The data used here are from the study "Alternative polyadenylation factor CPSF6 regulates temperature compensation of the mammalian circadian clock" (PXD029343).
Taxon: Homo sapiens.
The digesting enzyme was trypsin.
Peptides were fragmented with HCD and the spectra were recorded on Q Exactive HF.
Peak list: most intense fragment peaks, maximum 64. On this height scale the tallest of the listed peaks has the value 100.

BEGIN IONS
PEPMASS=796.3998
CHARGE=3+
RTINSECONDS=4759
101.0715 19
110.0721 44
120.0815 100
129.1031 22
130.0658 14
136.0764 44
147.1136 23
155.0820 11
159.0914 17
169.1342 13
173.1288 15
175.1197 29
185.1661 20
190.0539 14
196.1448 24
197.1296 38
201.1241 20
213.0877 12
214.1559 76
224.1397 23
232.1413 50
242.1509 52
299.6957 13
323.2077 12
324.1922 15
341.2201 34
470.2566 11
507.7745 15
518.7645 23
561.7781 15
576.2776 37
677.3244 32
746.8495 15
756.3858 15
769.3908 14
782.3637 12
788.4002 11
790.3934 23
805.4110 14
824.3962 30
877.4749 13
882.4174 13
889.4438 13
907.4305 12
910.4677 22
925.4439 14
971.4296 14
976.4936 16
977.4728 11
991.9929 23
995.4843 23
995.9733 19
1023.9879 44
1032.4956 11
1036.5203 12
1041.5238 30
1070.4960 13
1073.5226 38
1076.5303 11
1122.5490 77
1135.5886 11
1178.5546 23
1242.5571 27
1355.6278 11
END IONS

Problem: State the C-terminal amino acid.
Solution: It is arginine (R).

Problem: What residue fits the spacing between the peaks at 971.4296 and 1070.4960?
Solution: Difference 99.0664, in line with valine (V) (residue mass 99.0684).

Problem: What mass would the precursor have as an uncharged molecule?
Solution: 2386.178 Da, found by subtracting 1.00728 from the m/z and multiplying the difference by 3.

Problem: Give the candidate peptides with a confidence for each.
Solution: QLVGPESIAHIGDVM[Oxidation]FTGTADGR
Confidence: 99%

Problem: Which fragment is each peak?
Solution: y1 175.1197, y2 232.1413, y6 576.2776, y7 677.3244, y8 824.3962, y9 971.4296, y10 1070.4960, y12 1242.5571, y13 1355.6278, y14 2+ 746.8495, y15 2+ 782.3637, y17 2+ 882.4174, y19 2+ 995.4843, y20 2+ 1023.9879, y21 2+ 1073.5226, b2 242.1509, b3 341.2201, y9-CH4SO 907.4305, y12-CH4SO 1178.5546, y20-CH4SO 2+ 991.9929, y21-CH4SO 2+ 1041.5238, b2-H2O 224.1397, b3-H2O 323.2077, b3-NH3 324.1922, b9-H2O 877.4749, b10-H2O 2+ 507.7745, b19-H2O 2+ 976.4936, a1 101.0715, a2 214.1559, precursor-H2O 3+ 790.3934, int GP 155.0820, int SI-CO 173.1288, int SI 201.1241, Imm-H 110.0721, Imm-F 120.0815

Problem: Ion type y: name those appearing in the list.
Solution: y1, y2, y6, y7, y8, y9, y10, y12, y13, y14, y15, y17, y19, y20 and y21.